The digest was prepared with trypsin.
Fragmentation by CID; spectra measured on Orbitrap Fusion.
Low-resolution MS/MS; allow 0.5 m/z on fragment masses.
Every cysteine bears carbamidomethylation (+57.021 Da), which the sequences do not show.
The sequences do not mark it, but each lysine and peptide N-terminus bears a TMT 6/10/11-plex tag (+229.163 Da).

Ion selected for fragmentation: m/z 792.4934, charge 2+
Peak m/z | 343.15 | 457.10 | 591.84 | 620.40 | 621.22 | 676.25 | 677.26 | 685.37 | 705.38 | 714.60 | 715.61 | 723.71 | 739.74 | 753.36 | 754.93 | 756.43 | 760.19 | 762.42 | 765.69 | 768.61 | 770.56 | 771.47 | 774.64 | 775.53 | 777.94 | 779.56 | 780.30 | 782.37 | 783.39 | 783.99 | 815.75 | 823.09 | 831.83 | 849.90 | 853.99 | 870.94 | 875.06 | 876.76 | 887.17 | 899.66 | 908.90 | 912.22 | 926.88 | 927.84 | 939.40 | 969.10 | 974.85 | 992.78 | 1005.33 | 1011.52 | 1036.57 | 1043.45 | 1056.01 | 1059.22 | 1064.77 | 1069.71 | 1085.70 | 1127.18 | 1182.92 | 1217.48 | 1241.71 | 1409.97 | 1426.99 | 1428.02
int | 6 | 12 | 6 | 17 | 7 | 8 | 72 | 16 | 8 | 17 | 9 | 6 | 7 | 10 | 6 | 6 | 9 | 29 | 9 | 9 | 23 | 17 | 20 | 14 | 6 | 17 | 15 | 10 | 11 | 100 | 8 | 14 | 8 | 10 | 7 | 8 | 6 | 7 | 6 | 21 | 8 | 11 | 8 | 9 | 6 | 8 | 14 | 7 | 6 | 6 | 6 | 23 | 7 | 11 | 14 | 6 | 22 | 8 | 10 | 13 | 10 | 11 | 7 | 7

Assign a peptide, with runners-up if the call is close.
#1 IRGETLGIIGLGR | 0.99

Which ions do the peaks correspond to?
677.26 [b11 2+]; 1085.70 [y11]; 899.66 [y9 or b6]; 620.40 [b10 2+]; 685.37 [b4 or y7]; 783.39 [precursor-H2O 2+]; 1409.97 [b12]; 1241.71 [y12]; 1182.92 [b9]; 768.61 [b5-H2O]; 1069.71 [b8]; 1011.52 [y10-NH3]

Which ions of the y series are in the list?
y11 and y12.

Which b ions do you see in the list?
b8, b9, b10, b11 and b12.

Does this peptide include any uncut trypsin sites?
Yes, 1; the enzyme did not cut after R2.